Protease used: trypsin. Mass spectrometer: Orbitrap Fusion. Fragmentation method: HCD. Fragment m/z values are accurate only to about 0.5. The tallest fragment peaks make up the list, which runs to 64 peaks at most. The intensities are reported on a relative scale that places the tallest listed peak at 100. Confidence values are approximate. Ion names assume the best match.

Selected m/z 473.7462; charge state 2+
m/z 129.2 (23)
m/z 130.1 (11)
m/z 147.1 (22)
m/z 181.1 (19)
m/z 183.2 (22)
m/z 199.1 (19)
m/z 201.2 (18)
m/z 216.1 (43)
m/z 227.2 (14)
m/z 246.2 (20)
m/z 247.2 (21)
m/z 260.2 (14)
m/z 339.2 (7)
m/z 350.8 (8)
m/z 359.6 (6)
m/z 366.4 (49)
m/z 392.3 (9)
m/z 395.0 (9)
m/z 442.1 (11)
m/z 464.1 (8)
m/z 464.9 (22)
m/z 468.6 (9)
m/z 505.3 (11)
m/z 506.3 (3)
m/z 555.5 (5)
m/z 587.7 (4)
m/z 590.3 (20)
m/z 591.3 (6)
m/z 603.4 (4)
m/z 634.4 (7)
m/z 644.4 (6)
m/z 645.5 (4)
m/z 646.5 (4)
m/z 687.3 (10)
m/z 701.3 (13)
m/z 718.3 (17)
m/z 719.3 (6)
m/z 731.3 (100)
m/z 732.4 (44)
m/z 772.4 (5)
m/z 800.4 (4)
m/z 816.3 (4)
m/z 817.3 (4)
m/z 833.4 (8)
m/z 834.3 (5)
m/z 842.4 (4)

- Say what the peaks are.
  y1 (147.1), y4 (392.3), y5 (505.3), y6 (634.4), y7 (731.3), y7^2+ (366.4), b2 (216.1), b4 (442.1), b8 (800.4), y1-H2O (129.2), y8-NH3 (842.4), b2-NH3 (199.1), a8 (772.4), precursor-H2O^2+ (464.9), y5 M+1 (506.3), y7 M+1 (732.4)

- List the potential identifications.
  SQPELSTGK - confident, 99%

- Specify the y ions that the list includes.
  y1, y4, y5, y6 and y7.